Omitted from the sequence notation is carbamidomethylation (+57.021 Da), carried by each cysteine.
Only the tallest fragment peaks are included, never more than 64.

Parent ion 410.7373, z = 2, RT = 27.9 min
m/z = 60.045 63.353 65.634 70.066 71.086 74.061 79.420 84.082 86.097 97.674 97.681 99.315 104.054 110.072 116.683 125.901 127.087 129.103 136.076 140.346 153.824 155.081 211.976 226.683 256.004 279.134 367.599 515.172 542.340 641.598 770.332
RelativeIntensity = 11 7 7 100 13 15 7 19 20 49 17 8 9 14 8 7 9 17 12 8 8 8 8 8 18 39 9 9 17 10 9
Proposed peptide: RKISGPY [60%] / another sequence or form [40%]
Observed mass: 819.460 Da
Peak labels:
immonium S 60.045
immonium P 70.066
immonium K-NH3 84.082
immonium L/I 86.097
immonium Y 136.076
y2 279.134
b5 542.340

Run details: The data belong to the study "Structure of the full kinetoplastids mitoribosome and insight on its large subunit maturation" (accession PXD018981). Species listed for the study: Leishmania tarentolae and Trypanosoma cruzi cruzi. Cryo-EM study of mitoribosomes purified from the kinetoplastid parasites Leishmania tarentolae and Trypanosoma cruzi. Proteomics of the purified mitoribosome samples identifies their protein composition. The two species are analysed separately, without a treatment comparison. Protease used: trypsin. Instrument = Q Exactive; fragmentation = HCD.